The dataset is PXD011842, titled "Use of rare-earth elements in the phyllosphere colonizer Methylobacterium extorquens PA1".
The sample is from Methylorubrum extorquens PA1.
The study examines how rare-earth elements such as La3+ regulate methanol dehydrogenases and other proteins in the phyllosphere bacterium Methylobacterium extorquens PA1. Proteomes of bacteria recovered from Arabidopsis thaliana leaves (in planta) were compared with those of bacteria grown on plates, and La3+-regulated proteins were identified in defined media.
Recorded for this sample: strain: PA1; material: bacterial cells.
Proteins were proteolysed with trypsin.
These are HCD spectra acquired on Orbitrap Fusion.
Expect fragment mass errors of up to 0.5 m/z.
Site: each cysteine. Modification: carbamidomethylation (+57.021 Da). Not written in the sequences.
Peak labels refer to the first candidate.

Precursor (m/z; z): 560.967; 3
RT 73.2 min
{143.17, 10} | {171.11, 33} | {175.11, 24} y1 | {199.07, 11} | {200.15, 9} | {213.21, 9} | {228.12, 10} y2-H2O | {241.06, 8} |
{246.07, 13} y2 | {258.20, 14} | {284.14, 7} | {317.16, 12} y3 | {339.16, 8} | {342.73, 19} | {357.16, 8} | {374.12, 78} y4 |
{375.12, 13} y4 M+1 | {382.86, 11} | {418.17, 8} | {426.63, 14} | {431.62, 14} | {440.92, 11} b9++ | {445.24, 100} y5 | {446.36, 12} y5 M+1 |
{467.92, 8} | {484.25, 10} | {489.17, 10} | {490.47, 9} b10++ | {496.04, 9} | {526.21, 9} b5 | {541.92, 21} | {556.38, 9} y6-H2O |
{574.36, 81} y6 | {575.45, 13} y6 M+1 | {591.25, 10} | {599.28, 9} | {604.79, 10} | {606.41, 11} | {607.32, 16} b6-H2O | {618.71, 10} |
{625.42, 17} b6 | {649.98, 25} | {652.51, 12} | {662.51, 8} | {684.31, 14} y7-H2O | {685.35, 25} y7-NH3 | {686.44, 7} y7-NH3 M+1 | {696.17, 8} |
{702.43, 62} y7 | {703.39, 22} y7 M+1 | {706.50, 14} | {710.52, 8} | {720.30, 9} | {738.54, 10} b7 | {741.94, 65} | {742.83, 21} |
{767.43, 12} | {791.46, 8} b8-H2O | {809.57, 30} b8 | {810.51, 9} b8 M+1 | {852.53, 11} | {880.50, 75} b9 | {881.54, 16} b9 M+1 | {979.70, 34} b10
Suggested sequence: SMLGHVLAAVQEAGAAR
Chance of being right: 99%
Formula: C71H121N23O22S | Theoretical neutral mass: 1679.8777 Da | Share of listed intensity explained: 60% | Bonds covered: 12 of 16 | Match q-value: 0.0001 | Measured neutral mass: 1679.879 Da | Residues the ladder does not order: S1-H5